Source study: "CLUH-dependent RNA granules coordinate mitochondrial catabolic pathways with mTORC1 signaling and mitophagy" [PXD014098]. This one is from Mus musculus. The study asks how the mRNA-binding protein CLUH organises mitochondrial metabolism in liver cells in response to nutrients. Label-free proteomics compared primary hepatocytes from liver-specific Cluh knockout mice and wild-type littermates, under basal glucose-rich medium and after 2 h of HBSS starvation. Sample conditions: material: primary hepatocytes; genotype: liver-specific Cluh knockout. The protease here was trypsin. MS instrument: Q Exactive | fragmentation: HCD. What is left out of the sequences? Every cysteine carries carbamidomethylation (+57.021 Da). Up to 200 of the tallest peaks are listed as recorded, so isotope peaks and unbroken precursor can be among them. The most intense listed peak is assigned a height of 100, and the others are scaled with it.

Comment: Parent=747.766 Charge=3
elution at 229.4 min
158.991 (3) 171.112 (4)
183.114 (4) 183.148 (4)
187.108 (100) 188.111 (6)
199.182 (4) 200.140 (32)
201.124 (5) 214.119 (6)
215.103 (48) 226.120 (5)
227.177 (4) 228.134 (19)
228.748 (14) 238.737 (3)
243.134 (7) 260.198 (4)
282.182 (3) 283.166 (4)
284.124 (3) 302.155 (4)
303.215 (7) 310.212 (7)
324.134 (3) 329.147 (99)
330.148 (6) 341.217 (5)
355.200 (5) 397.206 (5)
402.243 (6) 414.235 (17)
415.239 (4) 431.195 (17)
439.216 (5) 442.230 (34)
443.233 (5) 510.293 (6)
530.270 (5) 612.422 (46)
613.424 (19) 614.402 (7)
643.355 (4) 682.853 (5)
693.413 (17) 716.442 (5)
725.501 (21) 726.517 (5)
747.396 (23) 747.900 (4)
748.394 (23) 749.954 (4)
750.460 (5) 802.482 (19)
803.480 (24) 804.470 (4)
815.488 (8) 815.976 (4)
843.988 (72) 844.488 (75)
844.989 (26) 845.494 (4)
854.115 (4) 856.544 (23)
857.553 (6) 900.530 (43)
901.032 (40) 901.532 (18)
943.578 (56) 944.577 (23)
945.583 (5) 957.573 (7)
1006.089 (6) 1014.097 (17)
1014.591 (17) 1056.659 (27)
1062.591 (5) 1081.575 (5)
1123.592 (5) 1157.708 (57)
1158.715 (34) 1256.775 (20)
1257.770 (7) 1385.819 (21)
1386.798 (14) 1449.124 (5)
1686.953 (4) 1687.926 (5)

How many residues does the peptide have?
20 residues.

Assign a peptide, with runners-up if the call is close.
DVNLLGMIEVTLSMLPLVRK
Probability correct: 0.99

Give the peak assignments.
303.215 y2, 612.422 y5, 725.501 y6, 856.544 y7, 943.578 y8, 1056.659 y9, 1157.708 y10, 1256.775 y11, 1385.819 y12, 693.413 y12(2+), 749.954 y13(2+), 1686.953 y15, 843.988 y15(2+), 900.530 y16(2+), 1014.097 y18(2+), 215.103 b2, 329.147 b3, 442.230 b4, 187.108 a2, 414.235 a4, 171.112 int LG, 183.114 int VT-H2O, 199.182 int LL-CO, 200.140 int NL-CO, 201.124 int VT, 214.119 int VN, 227.177 int LL, 228.134 int NL, 243.134 int IE, 302.155 int LGM, 310.212 int PLV, 341.217 int NLL, 415.239 int LLGM, 431.195 int GMIE, 188.111 a2+i, 330.148 b3+i, 443.233 b4+i, 613.424 y5+i, 750.460 y13(2+)+i, 844.488 y15(2+)+i, 844.989 y15(2+)+2i, 845.494 y15(2+)+3i, 857.553 y7+i, 901.032 y16(2+)+i, 901.532 y16(2+)+2i, 944.577 y8+i, 945.583 y8+2i, 1014.591 y18(2+)+i, 1158.715 y10+i, 1257.770 y11+i

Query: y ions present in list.
y2, y5, y6, y7, y8, y9, y10, y11, y12, y13, y15, y16 and y18.

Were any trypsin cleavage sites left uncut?
No cut occurred after R19, so the count is 1.